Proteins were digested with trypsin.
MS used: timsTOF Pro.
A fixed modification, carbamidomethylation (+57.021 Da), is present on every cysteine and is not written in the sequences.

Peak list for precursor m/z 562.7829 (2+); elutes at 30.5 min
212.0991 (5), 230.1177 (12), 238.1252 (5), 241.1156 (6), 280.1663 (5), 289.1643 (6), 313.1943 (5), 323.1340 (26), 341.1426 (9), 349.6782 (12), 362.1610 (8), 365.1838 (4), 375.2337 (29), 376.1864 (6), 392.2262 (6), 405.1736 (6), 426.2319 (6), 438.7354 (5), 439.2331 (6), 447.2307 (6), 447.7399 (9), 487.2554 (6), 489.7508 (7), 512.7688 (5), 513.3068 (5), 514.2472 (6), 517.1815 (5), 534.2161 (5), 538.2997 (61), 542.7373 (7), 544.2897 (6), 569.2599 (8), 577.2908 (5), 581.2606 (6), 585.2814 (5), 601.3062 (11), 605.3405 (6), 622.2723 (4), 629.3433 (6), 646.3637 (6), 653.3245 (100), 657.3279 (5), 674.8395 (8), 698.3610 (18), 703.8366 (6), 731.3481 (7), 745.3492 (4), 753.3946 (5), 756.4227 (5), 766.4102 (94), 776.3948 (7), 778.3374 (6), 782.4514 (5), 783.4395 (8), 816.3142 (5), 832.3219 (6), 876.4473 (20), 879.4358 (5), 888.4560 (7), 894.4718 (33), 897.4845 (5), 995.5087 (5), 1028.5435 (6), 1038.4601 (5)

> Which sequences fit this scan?
ETQLDYTVR
Probability: 0.99

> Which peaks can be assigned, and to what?
mz,ion
341.14,b3-18
375.23,y3
438.74,y7-18(2+)
439.23,y7-17(2+)
447.74,y7(2+)
489.75,y8-17(2+)
538.30,y4
569.26,b5-18
653.32,y5
766.41,y6
876.45,y7-18
894.47,y7
995.51,y8

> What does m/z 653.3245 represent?
The annotation at m/z 653.3245 is y5, which stands for the last 5 residues (DYTVR), charge 1+.